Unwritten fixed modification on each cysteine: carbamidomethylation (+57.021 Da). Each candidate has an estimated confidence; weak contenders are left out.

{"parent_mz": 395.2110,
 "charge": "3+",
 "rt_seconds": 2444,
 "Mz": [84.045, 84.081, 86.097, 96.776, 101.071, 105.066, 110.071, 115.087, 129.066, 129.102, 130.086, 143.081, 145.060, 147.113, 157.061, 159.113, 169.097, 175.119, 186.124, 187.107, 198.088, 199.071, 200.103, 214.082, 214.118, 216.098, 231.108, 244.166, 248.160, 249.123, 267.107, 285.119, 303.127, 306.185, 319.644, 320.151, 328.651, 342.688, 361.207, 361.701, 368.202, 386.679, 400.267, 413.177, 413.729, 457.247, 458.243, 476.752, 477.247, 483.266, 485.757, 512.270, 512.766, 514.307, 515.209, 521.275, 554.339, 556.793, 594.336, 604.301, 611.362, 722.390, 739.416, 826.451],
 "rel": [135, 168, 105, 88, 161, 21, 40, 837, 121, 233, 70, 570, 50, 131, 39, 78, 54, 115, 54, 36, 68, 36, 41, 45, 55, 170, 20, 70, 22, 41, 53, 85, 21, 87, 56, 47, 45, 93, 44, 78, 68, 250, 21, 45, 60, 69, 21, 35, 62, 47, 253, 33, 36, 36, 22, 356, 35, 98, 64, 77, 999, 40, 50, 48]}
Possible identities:
1. AAAGSSQPNRPK - secure
Modifications: none; Elemental formula: C48H82N18O17; Matched intensity: 78%; Precursor neutral mass: 1182.611 Da; Residues the ladder does not order: none
Labelled peaks:
immonium Q-NH3 84.045
immonium K-NH3 84.081
immonium Q 101.071
a2 115.087
internal AG 129.066
y1-H2O 129.102
y1-NH3 130.086
b2 143.081
internal GS 145.060
y1 147.113
a3 186.124
internal SQ-H2O 198.088
internal AAG 200.103
b3 214.118
internal SQ 216.098
y2 244.166
internal SSQ-H2O 285.119
internal SSQ 303.127
y5²⁺ 306.185
y6-NH3²⁺ 361.701
internal PNR 368.202
y3 400.267
y7²⁺ 413.729
y8²⁺ 457.247
y9-H2O²⁺ 476.752
y9-NH3²⁺ 477.247
y9²⁺ 485.757
y10-H2O²⁺ 512.270
y10-NH3²⁺ 512.766
y4 514.307
y10²⁺ 521.275
y11²⁺ 556.793
y5-NH3 594.336
y5 611.362
y6-NH3 722.390
y6 739.416
y7 826.451

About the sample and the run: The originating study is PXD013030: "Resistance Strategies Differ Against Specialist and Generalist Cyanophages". The sample: organism: Synechococcus; treatment: cyanophage infection. Cleaved with trypsin. The peptide ions were fragmented by HCD; the mass spectrometer was Q Exactive.